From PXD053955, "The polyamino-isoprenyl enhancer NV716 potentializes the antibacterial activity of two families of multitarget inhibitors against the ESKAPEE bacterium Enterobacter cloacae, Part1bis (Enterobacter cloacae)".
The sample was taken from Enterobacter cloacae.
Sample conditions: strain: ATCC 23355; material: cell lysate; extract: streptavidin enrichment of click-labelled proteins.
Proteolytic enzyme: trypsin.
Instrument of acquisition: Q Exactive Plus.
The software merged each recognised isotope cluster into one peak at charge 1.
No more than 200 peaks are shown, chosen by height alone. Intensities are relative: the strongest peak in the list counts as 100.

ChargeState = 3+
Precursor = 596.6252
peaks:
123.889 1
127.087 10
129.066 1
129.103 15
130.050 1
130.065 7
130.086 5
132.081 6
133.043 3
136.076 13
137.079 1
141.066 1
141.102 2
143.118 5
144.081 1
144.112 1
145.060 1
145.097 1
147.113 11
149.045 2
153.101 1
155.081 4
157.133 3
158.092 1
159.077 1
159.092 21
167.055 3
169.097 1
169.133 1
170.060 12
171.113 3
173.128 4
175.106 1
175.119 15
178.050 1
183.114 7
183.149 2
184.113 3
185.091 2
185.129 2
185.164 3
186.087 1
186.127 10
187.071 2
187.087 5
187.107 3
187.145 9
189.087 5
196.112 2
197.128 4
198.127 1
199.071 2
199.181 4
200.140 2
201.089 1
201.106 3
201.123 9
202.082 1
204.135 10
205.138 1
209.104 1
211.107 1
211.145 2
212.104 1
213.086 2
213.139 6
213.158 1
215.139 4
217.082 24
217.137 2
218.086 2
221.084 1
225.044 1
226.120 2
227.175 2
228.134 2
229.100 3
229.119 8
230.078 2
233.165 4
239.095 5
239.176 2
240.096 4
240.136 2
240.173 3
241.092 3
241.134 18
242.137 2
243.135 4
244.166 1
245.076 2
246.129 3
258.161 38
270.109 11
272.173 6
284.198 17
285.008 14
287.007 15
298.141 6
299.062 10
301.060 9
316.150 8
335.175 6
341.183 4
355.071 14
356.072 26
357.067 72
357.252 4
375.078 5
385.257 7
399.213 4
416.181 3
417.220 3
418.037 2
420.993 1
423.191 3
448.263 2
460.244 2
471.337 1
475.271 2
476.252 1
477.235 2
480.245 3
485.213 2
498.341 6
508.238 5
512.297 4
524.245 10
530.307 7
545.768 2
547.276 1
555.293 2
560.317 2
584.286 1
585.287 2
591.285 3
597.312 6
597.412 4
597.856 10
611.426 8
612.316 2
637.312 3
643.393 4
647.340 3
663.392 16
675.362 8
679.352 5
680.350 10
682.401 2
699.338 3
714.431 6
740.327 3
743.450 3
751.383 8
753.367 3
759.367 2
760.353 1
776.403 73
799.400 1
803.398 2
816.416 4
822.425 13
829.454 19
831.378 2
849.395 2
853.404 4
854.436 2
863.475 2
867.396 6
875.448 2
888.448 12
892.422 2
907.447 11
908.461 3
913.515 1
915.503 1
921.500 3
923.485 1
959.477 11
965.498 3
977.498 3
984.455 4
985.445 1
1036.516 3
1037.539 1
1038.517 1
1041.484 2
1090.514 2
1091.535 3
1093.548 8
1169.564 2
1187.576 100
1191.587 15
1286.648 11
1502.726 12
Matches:
  WVSEVPMAHATMLMGK (prob. 99%)
Mods: none
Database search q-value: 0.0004
Source protein: Indolepyruvate decarboxylase (ipdC, A0A7H8UEH7)
Species: Enterobacter cloacae
Precursor neutral mass: 1786.854 Da
Order not shown by the fragments: W1-V2, S3-E4, T11-M12
Fragment ions: y1-H2O = 129.103, y1-NH3 = 130.086, y1 = 147.113, Imm-W = 159.092, y2-H2O = 186.127, y2-NH3 = 187.107, y2 = 204.135, y2 iso1 = 205.138, a2 = 258.161, internal-VSE-H2O = 298.141, internal-VSE = 316.150, y3 = 335.175, internal-VPMA = 399.213, internal-ATML = 417.220, y4 = 448.263, y9++ = 480.245, internal-PMAHA = 508.238, y10++ = 545.768, y11-H2O++ = 585.287, y6 = 680.350, y13-H2O++ = 699.338, y7 = 751.383, y8 = 888.448, y9 = 959.477, y10 = 1090.514, y11-H2O = 1169.564, y11 = 1187.576, y12 = 1286.648, y14 = 1502.726